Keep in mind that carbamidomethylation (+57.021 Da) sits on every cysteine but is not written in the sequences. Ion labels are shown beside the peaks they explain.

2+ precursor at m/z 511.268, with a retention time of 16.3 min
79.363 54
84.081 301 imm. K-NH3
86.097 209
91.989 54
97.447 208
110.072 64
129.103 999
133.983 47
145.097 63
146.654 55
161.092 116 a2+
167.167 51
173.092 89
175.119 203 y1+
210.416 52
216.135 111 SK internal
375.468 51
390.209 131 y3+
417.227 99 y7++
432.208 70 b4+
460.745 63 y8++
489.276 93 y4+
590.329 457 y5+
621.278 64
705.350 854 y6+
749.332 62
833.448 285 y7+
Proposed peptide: TSKDTVSQR
How sure: 99%
Not ruled out: nothing close
Formula: C40H72N14O17
Explained intensity: 57%
Bond coverage: 7 of 8
From protein: AP-2 complex subunit alpha-2 (Ap2a2, P17427)
Protein positions: 921-929
Order taken from the database: S7-Q8

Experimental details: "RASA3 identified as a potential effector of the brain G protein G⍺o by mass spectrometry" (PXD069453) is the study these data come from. This one is from Mus musculus. Recorded for this sample: material: whole brain lysate immunoprecipitate; treatment: control IgG IP; extract: gel plug in-gel tryptic digest. Peptides were generated by digestion with trypsin. MS instrument: Q Exactive Plus | fragmentation: HCD.